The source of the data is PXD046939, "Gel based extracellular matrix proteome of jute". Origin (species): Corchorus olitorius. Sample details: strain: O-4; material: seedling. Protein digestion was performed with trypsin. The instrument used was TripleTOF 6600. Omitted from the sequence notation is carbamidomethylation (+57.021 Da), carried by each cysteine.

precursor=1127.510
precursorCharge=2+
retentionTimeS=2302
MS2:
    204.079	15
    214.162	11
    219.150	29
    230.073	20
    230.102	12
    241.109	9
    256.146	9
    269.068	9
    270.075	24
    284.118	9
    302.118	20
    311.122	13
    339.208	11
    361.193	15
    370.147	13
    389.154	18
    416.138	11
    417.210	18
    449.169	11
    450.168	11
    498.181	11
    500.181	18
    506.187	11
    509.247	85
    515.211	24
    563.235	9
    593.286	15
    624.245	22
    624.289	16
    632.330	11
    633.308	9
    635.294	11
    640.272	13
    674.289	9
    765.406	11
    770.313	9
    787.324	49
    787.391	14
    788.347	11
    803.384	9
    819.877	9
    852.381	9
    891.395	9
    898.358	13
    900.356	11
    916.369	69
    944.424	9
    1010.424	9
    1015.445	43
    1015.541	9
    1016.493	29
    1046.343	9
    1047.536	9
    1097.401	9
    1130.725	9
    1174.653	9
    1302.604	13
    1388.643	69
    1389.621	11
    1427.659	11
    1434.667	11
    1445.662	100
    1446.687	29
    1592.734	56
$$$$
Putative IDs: {"FVNDGEFGPYIVEYDGNYR": "99%"}
Modifications: none | Chemical formula: C104H140N24O33 | Theoretical neutral mass: 2253.0015 Da | Cleavages seen: 9 of 18 | Residues whose order the peaks leave open: F1-N3, D4-E6, P9-I11, G16-R19
Fragment ions: 219.15: a2, 230.07: int(ND), 361.19: b3, 416.14: int(NDGE), 449.17: int(DGEF), 509.25: y4, 515.21: b5-H2O, 624.29: y5, 770.31: y6-NH3, 787.32: y6, 788.35: y13-NH3^2, 852.38: y14-H2O^2, 898.36: y7-H2O, 916.37: y7, 1015.45: y8, 1388.64: y11, 1427.66: y12-H2O, 1445.66: y12, 1446.69: y12+i, 1592.73: y13